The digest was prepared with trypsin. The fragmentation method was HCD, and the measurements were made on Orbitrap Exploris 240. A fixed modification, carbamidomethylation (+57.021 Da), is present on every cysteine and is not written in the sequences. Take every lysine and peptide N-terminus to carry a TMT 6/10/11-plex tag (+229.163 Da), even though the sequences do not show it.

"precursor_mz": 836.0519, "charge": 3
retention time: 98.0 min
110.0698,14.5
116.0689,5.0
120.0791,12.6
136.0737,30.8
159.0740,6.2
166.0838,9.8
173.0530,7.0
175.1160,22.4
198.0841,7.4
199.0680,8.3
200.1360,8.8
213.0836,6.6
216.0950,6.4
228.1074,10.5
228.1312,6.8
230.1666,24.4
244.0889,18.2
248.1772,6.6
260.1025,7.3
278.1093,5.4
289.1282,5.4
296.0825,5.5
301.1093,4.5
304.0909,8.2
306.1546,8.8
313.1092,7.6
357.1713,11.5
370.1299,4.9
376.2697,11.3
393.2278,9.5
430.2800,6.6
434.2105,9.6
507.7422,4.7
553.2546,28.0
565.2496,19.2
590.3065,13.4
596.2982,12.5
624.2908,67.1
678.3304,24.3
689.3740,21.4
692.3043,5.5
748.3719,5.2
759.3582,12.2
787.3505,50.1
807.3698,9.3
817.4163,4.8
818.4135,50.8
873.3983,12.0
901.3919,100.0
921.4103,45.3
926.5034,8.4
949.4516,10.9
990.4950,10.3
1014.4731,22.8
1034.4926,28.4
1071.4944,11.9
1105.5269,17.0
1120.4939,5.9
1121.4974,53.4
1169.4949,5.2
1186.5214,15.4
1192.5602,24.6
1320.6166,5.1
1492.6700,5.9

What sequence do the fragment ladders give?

A neutral mass of 2505.134 Da follows from the precursor at m/z 836.0519 with charge 3+.

Reading the y ions from the C-terminus, with water plus a proton (19.018) as the start:
y1 175.1160: +156.0982 = R
y2 306.1546: +131.0386 = M
y3 434.2105: +128.0559 = Q
y4 565.2496: +131.0391 = M
y5 678.3304: +113.0808 = L/I
y6 807.3698: +129.0394 = E
y7 921.4103: +114.0405 = N
y8 1034.4926: +113.0823 = L/I
y9 1105.5269: +71.0343 = A
y10 1192.5602: +87.0333 = S
y11 1320.6166: +128.0564 = Q
y13 1492.6700: +172.0534 = a gap that fits D + G (order open)
From the end of the y ladder to the whole peptide (MH+): 1013.47 = an unassigned stretch

Here is the b series, read from the N-terminus and starting from a proton (1.007):
b1 393.2278: +392.2205 = Y with the terminal +229.16
b2 553.2546: +160.0268 = C(+57.02)
b3 624.2908: +71.0362 = A
b4 787.3505: +163.0597 = Y
b5 901.3919: +114.0414 = N
b6 1014.4731: +113.0812 = L/I
b7 1071.4944: +57.0213 = G
b8 1186.5214: +115.0270 = D

The peptide that matches is YCAYNIGDQSAINELMQMR, with a calculated mass of 2505.165 Da. Telling L from I takes more than these masses.

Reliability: 0.99
Annotation: 136.0737 Imm-Y; 159.0740 int(SA); 173.0530 int(GD); 175.1160 y1; 198.0841 int(QS-H2O); 200.1360 int(NI-CO); 216.0950 int(QS); 228.1312 int(NI); 230.1666 whole tag; 244.0889 int(DQ); 260.1025 int(MQ); 278.1093 int(YN); 289.1282 y2-NH3; 301.1093 int(GDQ); 306.1546 y2; 357.1713 int(INE); 393.2278 b1; 434.2105 y3; 553.2546 b2; 565.2496 y4; 596.2982 a3; 624.2908 b3; 678.3304 y5; 759.3582 a4; 787.3505 b4; 807.3698 y6; 873.3983 a5; 901.3919 b5; 921.4103 y7; 1014.4731 b6; 1034.4926 y8; 1071.4944 b7; 1105.5269 y9; 1169.4949 b8-NH3; 1186.5214 b8; 1192.5602 y10; 1320.6166 y11; 1492.6700 y13
Probable co-eluting peptide: TVCVEMGDVESAF, charge 2, m/z 836.88; its peaks: 166.0838 y1; 430.2800 b2; 590.3065 b3; 689.3740 b4; 818.4135 b5; 949.4516 b6; 1121.4974 b8